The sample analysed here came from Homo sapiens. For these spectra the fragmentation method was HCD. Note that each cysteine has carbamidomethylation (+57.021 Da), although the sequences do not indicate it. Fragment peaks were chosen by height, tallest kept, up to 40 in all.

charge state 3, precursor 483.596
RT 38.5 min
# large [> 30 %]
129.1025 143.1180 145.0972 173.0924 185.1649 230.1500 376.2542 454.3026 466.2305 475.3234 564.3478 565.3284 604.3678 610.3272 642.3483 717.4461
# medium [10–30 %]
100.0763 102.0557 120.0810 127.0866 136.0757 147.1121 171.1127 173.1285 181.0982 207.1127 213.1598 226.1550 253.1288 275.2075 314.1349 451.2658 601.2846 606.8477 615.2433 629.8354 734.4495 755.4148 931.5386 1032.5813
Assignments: 129.1025: y1-H2O; 565.3284: y10²⁺; 604.3678: y5; 475.3234: y4; 145.0972: a2; 376.2542: y3; 173.0924: b2; 717.4461: y6; 275.2075: y2; 931.5386: y8; 314.1349: internal-PTD; 629.8354: y11-H2O²⁺; 102.0557: E immonium; 147.1121: y1; 1032.5813: y9; 615.2433: b6-H2O
Rank 1: ATM(ox)PTDVLEVTKK [99%]
PTMs: oxidation on M3
Molecular formula: C62H109N15O22S
Intensity explained: 51%
Taxon: Homo sapiens
Observed mass: 1447.766 Da
Order not shown by the fragments: A1-T2, D6-V7